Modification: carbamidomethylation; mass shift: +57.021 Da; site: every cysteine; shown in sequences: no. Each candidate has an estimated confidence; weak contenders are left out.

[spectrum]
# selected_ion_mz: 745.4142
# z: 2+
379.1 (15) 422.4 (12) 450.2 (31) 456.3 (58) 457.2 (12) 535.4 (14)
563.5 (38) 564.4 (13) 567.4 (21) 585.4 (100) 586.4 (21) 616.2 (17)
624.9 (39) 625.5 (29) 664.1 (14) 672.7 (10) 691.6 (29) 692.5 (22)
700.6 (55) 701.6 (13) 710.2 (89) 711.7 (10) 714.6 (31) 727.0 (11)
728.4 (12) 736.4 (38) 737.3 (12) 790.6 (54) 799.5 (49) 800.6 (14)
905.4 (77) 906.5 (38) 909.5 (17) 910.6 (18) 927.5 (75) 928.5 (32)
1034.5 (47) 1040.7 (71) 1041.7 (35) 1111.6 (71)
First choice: AGIHAIQVDEPAIR
Estimated confidence: 99%
Alternative assignments: none
Modifications: none
Molecular formula: C65H108N20O20
Precursor mass error: +6.0 ppm
Share of listed intensity explained: 80%
Bond coverage: 9 of 13
Protein match: 5-methyltetrahydropteroyltriglutamate--homocysteine S-methyltransferase (M408DRAFT_67761, A0A0C3AYI7)
Position in protein: 601-614
Ions assigned: b4 = 379.1, b5 = 450.2, y4 = 456.3, y4 isotope = 457.2, a6 = 535.4, b6 = 563.5, b6 isotope = 564.4, y5-H2O = 567.4, y5 = 585.4, y5 isotope = 586.4, y11(2+) = 624.9, b7 = 691.6, y13(2+) = 710.2, p-H2O(2+) = 736.4, b8 = 790.6, y7 = 799.5, y7 isotope = 800.6, b9 = 905.4, b9 isotope = 906.5, y8-H2O = 909.5, y8 = 927.5, y8 isotope = 928.5, b10 = 1034.5, y9 = 1040.7, y9 isotope = 1041.7, y10 = 1111.6

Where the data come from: Species of origin: Serendipita vermifera MAFF 305830. Sample conditions: method: 2D LC-MS/MS, LTQ Orbitrap. Digestion was done with trypsin. The fragment scans are low resolution (about ±0.5 m/z).